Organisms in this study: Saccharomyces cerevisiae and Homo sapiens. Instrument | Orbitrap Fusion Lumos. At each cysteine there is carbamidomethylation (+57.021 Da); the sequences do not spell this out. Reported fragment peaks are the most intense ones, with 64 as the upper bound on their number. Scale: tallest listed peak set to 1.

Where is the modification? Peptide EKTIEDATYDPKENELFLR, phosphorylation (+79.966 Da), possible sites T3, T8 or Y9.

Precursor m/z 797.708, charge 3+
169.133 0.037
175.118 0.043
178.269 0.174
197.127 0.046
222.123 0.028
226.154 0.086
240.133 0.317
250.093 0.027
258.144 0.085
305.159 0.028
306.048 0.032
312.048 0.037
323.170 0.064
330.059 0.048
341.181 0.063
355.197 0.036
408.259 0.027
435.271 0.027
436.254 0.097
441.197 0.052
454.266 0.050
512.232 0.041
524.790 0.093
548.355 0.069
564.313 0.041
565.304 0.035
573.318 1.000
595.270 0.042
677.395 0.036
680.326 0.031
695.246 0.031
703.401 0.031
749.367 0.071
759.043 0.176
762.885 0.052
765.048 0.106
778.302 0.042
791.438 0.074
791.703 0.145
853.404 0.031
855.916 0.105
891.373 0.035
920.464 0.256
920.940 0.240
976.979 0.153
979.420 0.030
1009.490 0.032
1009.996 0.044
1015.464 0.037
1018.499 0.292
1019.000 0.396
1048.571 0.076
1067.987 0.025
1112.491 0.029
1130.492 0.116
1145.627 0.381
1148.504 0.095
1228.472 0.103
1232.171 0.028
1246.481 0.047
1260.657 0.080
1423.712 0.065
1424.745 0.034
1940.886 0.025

Position of the modification: T3. Written out: EKT(+79.97)IEDATYDPKENELFLR. For y12++ at 762.885, y14++ at 855.916 and y16++ at 976.979, T3 gives a match and placement on T8 gives none. Compatible with y14++ at 855.916, y16++ at 976.979 and y11 at 1423.712: T3. Not compatible: Y9.

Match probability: 0.99
What each peak is:
- y9++, 573.318
- y17-H3PO4++ 13C, 1019.000
- y9, 1145.627
- b2-H2O, 240.133
- y17-H3PO4++, 1018.499
- y16++, 976.979
- prec-H2O+++, 791.703
- prec-H3PO4+++, 765.048
- y14++, 855.916
- b10-H2O, 1228.472
- b10-H3PO4, 1148.504
- y8++, 524.790
- int(PK), 226.154
- b2, 258.144
- y10, 1260.657
- y8, 1048.571
- y6, 791.438
- y4, 548.355
- y11, 1423.712
- b3-H3PO4, 341.181
- y12++, 762.885
- b4-H3PO4, 454.266
- b10, 1246.481
- y1, 175.118
- b6-H2O, 778.302
- y9-H2O++, 564.313
- y5, 677.395
- int(PKE), 355.197
- y3, 435.271